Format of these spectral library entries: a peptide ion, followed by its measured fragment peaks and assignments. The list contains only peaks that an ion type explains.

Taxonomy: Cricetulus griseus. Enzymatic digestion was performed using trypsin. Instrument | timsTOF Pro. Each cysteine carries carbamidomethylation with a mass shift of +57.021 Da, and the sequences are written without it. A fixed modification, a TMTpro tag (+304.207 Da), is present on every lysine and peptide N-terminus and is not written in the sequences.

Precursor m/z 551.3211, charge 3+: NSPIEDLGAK
419.257 40 b(1)
451.319 23 y(1)
478.295 27 a(2)
488.279 32 b(2)-18
506.288 100 b(2)
522.360 12 y(2)
579.377 50 y(3)
675.437 9 y(4)-17
688.426 16 a(4)
716.431 35 b(4)
960.500 22 b(6)
Match confidence: almost certain, 99%